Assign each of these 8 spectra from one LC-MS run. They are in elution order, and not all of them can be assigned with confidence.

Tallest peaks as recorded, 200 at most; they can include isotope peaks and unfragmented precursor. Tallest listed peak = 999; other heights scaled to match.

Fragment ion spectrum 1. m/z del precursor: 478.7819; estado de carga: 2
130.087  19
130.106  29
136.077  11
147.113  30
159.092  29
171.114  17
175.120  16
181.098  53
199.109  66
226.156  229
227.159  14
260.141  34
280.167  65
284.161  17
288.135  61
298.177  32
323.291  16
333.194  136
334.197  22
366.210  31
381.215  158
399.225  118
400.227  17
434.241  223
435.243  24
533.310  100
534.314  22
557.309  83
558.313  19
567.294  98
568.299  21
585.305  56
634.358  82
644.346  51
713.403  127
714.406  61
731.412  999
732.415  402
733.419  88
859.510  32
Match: PKPTVTWK
Conf.: high, 99%
Not ruled out: none
Precursor error: +0.2 ppm; Backbone bonds with an ion: 7 of 7; Protein match: Titin (Ttn, A2ASS6); Species: Mus musculus
Peaks accounted for: 130.087 y1-NH3 | 147.113 y1 | 159.092 Imm-W | 171.114 int. PT-CO | 181.098 int. PT-H2O | 199.109 int. PT | 226.156 b2 | 227.159 b2 isotope | 260.141 int. TW-CO | 280.167 int. PTV-H2O | 288.135 int. TW | 298.177 int. PTV | 333.194 y2 | 334.197 y2 isotope | 366.210 y6++ | 399.225 int. PTVT | 400.227 int. PTVT isotope | 434.241 y3 | 435.243 y3 isotope | 533.310 y4 | 534.314 y4 isotope | 585.305 int. PTVTW | 634.358 y5 | 713.403 y6-H2O | 714.406 y6-H2O isotope | 731.412 y6 | 732.415 y6 isotope | 733.419 y6 2nd isotope | 859.510 y7

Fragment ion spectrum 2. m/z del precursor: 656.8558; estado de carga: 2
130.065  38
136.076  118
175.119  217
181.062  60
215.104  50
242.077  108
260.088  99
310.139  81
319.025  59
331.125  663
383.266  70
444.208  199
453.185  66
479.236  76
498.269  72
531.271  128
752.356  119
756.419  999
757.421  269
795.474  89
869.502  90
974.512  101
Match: [Formyl]-SSGALLPKPQMR
Conf.: fairly high, 85%
Not ruled out: none
Precursor error: +0.1 ppm; Backbone bonds with an ion: 6 of 11; Protein match: Cytochrome c oxidase subunit 6C (Cox6c, Q9CPQ1); Species: Mus musculus
Peaks accounted for: 175.119 y1 | 242.077 b3-H2O | 260.088 b3 | 331.125 b4 | 444.208 b5 | 531.271 y4 | 756.419 y6 | 757.421 y6 isotope | 869.502 y7

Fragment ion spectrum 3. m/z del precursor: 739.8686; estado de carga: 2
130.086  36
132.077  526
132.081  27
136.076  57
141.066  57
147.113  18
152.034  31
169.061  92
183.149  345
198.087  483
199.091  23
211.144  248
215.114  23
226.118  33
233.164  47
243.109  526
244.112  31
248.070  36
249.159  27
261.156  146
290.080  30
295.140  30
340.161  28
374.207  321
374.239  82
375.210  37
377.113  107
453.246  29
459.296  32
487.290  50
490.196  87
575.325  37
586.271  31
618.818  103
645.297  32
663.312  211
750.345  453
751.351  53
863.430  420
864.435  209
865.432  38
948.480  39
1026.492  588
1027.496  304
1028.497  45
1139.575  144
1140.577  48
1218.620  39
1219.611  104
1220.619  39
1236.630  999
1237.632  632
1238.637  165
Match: [Carbamidomethyl]-GQPLYLSC[Carbamidomethyl]ELNK
Conf.: medium, 65%
Not ruled out: none
Peaks accounted for: 130.086 y1-NH3 | 136.076 Imm-Y | 147.113 y1 | 183.149 int. PL-CO | 211.144 int. PL | 215.114 a2 | 226.118 int. QP | 243.109 b2 | 244.112 b2 isotope | 248.070 int. SC[Carbamidomethyl] | 261.156 y2 | 290.080 int. C[Carbamidomethyl]E | 340.161 b3 | 374.207 int. PLY | 374.239 y3 | 375.210 int. PLY isotope | 377.113 int. SC[Carbamidomethyl]E | 453.246 b4 | 487.290 int. PLYL | 490.196 int. LSC[Carbamidomethyl]E | 618.818 y10++ | 645.297 y5-H2O | 663.312 y5 | 750.345 y6 | 751.351 y6 isotope | 863.430 y7 | 864.435 y7 isotope | 865.432 y7 2nd isotope | 1026.492 y8 | 1027.496 y8 isotope | 1028.497 y8 2nd isotope | 1139.575 y9 | 1140.577 y9 isotope | 1218.620 y10-H2O | 1219.611 y10-NH3 | 1220.619 y10-NH3 isotope | 1236.630 y10 | 1237.632 y10 isotope | 1238.637 y10 2nd isotope

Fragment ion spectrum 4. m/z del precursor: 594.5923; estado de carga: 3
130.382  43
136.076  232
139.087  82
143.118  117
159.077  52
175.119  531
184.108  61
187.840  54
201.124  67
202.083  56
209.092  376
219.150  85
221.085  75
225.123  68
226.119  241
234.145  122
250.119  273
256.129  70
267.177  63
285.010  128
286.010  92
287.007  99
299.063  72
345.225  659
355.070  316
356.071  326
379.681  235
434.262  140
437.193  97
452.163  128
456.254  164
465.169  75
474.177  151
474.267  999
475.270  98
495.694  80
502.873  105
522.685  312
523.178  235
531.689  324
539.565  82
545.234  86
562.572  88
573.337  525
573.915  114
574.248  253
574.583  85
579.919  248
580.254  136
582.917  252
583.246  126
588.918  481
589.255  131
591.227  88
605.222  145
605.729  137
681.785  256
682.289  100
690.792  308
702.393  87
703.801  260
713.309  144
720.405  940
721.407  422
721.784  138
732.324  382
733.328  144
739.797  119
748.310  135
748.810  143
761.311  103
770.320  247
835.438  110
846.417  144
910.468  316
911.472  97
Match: NKDTGTYEDFVEGLR with a calcium ion in place of two protons (+37.947 Da) (unlocalised)
Conf.: fairly high, 90%
Not ruled out: none
Protein match: Myosin light chain 3 (Myl3, P09542); Species: Mus musculus
Peaks accounted for: 136.076 Imm-Y | 159.077 int. TG | 175.119 y1 | 226.119 b2-NH3 | 345.225 y3 | 456.254 y4-H2O | 465.169 b8-H2O++ | 474.177 b8++ | 474.267 y4 | 475.270 y4 isotope | 522.685 b9-H2O++ | 523.178 b9-NH3++ | 531.689 b9++ | 573.337 y5 | 588.918 p-NH3+++ | 589.255 p-NH3+++ isotope | 605.222 b10++ | 605.729 b10++ isotope | 702.393 y6-H2O | 720.405 y6 | 721.407 y6 isotope | 761.311 y13-H2O++ | 770.320 y13++ | 835.438 y7

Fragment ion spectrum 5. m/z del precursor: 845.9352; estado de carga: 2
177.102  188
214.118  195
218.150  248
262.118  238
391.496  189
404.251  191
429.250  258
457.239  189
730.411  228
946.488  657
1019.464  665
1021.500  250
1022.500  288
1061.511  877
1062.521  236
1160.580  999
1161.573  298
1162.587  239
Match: GVGFGLVDSEK[Formyl]DAAVAK
Conf.: very low, 35%
Not ruled out: none
Peaks accounted for: 214.118 b3 | 218.150 y2 | 262.118 int. GFG | 730.411 y7 | 946.488 y9 | 1061.511 y10 | 1062.521 y10 isotope | 1160.580 y11 | 1161.573 y11 isotope

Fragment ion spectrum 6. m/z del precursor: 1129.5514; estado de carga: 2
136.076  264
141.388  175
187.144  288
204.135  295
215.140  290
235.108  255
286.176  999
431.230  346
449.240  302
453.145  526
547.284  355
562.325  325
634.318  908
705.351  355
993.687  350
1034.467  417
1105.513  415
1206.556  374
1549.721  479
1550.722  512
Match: no peptide assigned

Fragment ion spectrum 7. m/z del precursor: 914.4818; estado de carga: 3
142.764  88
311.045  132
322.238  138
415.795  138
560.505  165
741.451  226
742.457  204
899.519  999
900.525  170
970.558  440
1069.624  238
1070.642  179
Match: SVDVTEKDPVTLEC[Carbamidomethyl]VVAGTPELK[Formyl]VK
Conf.: very low, 35%
Not ruled out: none
Peaks accounted for: 741.451 y6 | 742.457 y6 isotope | 899.519 y8 | 900.525 y8 isotope | 970.558 y9 | 1069.624 y10

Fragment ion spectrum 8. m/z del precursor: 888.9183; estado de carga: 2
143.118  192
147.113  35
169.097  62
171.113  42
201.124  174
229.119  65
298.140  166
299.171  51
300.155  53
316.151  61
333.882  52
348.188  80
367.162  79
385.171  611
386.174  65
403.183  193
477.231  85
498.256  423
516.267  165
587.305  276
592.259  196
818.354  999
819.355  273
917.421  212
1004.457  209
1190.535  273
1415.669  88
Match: [Formyl]-TSVSLAWSVPEDEGGSK
Conf.: fairly high, 90%
Not ruled out: none
Precursor error: +0.4 ppm; Backbone bonds with an ion: 11 of 16; Protein match: Titin (Ttn, A2ASS6); Species: Mus musculus
Peaks accounted for: 147.113 y1 | 201.124 int. SL | 298.140 b3-H2O | 316.151 b3 | 348.188 y4 | 385.171 b4-H2O | 386.174 b4-H2O isotope | 403.183 b4 | 477.231 y5 | 498.256 b5-H2O | 516.267 b5 | 587.305 b6 | 592.259 y6 | 818.354 y8 | 819.355 y8 isotope | 917.421 y9 | 1004.457 y10 | 1190.535 y11

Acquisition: The specimen is from Mus musculus. Protease: trypsin. Data acquired on Q Exactive.